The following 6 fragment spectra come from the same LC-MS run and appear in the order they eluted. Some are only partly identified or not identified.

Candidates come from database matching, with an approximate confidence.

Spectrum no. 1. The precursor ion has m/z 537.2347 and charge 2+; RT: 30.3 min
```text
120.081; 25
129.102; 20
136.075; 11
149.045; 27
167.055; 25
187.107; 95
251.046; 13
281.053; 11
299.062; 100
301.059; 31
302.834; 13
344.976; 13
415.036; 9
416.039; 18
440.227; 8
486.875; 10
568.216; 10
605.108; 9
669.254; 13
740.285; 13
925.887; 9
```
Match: NSDHNTAFPA
Confidence in the match: 80%
Alternative assignments: something unlisted, probability 20%
Neutral mass: 1072.455 Da
Peak labels: imm F 120.081, y2 187.107, b5 568.216, b6 669.254, b7 740.285

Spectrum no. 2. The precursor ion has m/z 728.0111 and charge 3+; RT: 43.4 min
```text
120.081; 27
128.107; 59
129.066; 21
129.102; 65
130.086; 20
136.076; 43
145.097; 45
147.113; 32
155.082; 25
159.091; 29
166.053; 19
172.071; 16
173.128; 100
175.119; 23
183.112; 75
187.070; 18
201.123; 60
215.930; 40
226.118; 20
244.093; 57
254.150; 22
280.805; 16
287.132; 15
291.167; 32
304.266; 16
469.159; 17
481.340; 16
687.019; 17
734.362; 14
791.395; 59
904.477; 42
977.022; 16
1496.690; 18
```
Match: VTAGDAGNGADYWISRQEGSK
Confidence in the match: 90%
Error: +1.3 ppm | Explained intensity: 65% | Neutral mass: 2181.011 Da | Cleavage: one end was not made by the enzyme
Peak labels: internal-AG 129.066, y1-H2O 129.102, y1-NH3 130.086, imm Y 136.076, y1 147.113, imm W 159.091, internal-GN 172.071, a2 173.128, b2-H2O 183.112, internal-DA 187.070, b2 201.123, internal-AGD 244.093, b3-H2O 254.150, y3 291.167, y7 791.395, y8 904.477, y13 1496.690

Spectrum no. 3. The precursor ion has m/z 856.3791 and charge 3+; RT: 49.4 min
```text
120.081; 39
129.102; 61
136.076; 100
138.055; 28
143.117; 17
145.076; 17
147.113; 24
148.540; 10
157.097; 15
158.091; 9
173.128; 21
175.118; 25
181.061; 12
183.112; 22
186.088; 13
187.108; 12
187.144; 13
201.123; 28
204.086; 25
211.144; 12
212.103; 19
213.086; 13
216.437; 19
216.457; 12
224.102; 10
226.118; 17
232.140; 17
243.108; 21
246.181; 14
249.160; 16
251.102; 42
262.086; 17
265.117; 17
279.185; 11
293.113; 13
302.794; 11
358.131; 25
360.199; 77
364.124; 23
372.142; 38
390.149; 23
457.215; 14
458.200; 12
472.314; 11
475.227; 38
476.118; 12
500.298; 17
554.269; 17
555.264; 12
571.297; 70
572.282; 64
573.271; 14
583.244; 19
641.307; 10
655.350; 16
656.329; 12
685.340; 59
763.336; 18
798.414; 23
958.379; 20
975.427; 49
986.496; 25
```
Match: VTESGSFYM(ox)GVDYESTLNPNGAGR
Confidence in the match: 90%
Error: -5.0 ppm | Explained intensity: 39% | Neutral mass: 2566.115 Da
Peak labels: imm F 120.081, imm Y 136.076, y1-NH3 158.091, a2 173.128, y1 175.118, b2-H2O 183.112, internal-GAG 186.088, b2 201.123, y2 232.140, internal-NGA 243.108, y4 360.199, y5-NH3 457.215, y6-NH3 554.269, y6 571.297, y7 685.340, y8 798.414, y10 986.496

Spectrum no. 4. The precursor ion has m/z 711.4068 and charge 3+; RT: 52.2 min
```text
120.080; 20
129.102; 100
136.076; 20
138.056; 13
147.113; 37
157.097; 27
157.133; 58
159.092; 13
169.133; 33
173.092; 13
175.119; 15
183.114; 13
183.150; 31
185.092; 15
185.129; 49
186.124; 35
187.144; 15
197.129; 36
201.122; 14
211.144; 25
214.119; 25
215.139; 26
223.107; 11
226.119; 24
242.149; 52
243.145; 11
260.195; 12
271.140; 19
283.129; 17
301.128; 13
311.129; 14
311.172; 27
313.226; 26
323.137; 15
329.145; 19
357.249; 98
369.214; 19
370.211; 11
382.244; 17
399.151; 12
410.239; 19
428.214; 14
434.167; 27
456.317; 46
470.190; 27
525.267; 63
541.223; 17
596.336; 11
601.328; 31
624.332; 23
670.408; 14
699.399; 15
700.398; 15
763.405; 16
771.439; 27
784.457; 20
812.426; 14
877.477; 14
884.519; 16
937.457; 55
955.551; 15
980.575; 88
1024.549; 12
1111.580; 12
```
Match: LAGVNVENNKIPVNVDVPIK
Confidence in the match: 90%
Error: -0.7 ppm | Explained intensity: 46% | Neutral mass: 2131.199 Da | Cleavage: one end was not made by the enzyme
Peak labels: y1-H2O 129.102, y1 147.113, a2 157.133, b2 185.129, b3 242.149, y2 260.195, internal-GVN 271.140, internal-PVN 311.172, internal-NVD 329.145, y3 357.249, internal-PVNV 410.239, internal-VNVD 428.214, y4 456.317, internal-PVNVD 525.267, internal-PVNVDV 624.332, y6 670.408, y7 784.457, y9 980.575

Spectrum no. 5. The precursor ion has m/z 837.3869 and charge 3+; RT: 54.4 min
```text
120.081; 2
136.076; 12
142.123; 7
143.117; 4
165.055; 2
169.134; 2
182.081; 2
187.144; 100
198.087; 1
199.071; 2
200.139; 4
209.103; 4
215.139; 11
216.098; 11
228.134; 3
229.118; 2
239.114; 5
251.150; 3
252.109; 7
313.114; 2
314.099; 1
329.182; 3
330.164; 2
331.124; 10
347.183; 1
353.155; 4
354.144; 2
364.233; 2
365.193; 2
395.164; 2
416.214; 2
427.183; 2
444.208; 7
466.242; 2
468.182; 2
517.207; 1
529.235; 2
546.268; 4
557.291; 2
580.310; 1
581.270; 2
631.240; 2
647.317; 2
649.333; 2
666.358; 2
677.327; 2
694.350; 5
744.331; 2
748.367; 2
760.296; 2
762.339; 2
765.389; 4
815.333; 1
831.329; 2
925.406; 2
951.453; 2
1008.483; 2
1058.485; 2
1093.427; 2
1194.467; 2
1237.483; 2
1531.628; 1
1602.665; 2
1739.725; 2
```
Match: TINTDIIHAGEGYAEYDTHNLY
Confidence in the match: 90%
Error: -0.3 ppm | Explained intensity: 77% | Neutral mass: 2509.139 Da | Cleavage: one end was not made by the enzyme
Peak labels: imm Y 136.076, y1 182.081, a2 187.144, internal-NT-H2O 198.087, internal-IN-CO 200.139, internal-HA 209.103, b2 215.139, internal-NT 216.098, internal-IN 228.134, internal-DI 229.118, internal-TH 239.114, internal-IH 251.150, internal-HN 252.109, internal-NTD-H2O 313.114, b3 329.182, internal-TDI 330.164, internal-NTD 331.124, internal-THN 353.155, internal-IIH 364.233, internal-HNL 365.193, internal-HAGE 395.164, internal-INTD 444.208, internal-THNL 466.242, internal-DTHN 468.182, internal-YDTH 517.207, y4-NH3 529.235, y4 546.268, y5 647.317, y6-H2O 744.331, y6 762.339, y7 925.406, y13 1531.628, y14 1602.665, y15 1739.725

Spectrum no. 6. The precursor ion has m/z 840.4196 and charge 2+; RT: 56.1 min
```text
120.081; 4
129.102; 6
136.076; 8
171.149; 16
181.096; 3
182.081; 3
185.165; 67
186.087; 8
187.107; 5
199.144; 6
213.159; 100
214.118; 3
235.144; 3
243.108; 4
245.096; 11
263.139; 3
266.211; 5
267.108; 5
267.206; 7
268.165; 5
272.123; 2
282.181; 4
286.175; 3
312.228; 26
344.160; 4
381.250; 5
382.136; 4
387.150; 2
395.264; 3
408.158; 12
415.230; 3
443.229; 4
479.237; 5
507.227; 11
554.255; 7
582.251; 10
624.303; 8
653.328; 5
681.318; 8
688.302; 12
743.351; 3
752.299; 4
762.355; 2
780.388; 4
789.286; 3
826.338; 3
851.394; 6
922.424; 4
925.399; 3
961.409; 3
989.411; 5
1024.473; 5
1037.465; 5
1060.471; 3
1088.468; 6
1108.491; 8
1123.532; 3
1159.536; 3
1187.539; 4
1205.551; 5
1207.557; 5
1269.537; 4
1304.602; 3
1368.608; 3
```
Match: VLVVSIDEHPM(ox)YVY
Confidence in the match: 40%
Alternative assignments: something unlisted, probability 60%
Neutral mass: 1678.825 Da
Peak labels: imm Y 136.076, internal-VV-CO 171.149, y1 182.081, a2 185.165, internal-VS 187.107, internal-VV 199.144, b2 213.159, internal-PM(ox) 245.096, y2-H2O 263.139, internal-EH 267.108, internal-VVS-H2O 268.165, internal-VVS 286.175, b3 312.228, internal-DEH 382.136, internal-PM(ox)Y 408.158, internal-PM(ox)YV 507.227, y5-CH4SO 624.303, y5 688.302, y10-CH4SO 1205.551, y10 1269.537, y11 1368.608

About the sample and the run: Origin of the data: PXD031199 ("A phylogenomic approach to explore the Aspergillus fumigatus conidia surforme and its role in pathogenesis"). Trypsin shaving of the conidial surface of four Aspergillus species (A. fumigatus, A. fischeri, A. oerlinghausenensis, A. lentulus) in resting and swollen (4 h germinated) conidia. The aim is to find surface proteins unique to A. fumigatus. Three biological replicates per species. Sample conditions: material: conidial surface peptides (trypsin shaving); medium: potato dextrose agar. Protein cleavage by trypsin. Instrument for these spectra: Q Exactive HF.